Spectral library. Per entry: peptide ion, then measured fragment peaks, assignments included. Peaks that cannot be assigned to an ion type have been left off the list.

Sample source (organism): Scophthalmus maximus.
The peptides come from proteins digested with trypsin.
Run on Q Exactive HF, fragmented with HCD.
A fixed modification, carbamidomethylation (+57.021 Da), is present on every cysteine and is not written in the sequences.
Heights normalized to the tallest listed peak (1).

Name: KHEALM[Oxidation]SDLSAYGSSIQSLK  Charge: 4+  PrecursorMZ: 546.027
129.102(0.08) <y1-H2O> / 136.076(1.00) <Imm-Y> / 147.113(0.09) <y1> / 347.228(0.08) <y3> / 464.715(0.10) <b8^2>
475.291(0.10) <y4> / 521.255(0.08) <b9^2> / 555.765(0.18) <b10-H2O^2> / 564.773(0.11) <b10^2> / 579.325(0.10) <b5>
588.376(0.11) <y5> / 591.284(0.17) <b11-H2O^2> / 600.288(0.18) <b11^2> / 675.408(0.08) <y6> / 762.437(0.11) <y7>
819.457(0.29) <y8>
P(correct): 0.99

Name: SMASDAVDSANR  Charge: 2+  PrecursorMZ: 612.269
131.082(0.05) <AS-CO internal> / 159.076(0.12) <AS internal> / 175.119(0.14) <y1> / 191.085(0.87) <a2> / 219.080(0.71) <b2>
256.093(0.07) <ASD-H2O internal> / 274.104(0.14) <ASD internal> / 289.162(0.05) <y2> / 290.117(0.23) <b3> / 345.141(0.06) <ASDA internal>
447.231(0.29) <y4> / 474.167(0.07) <b5-H2O> / 545.202(0.07) <b6-H2O> / 562.257(0.55) <y5> / 603.263(0.14) <p-H2O^2>
661.326(0.46) <y6> / 732.363(0.50) <y7> / 847.390(0.40) <y8> / 934.423(0.76) <y9> / 987.441(0.07) <y10-H2O>
1005.460(1.00) <y10>
P(correct): 0.99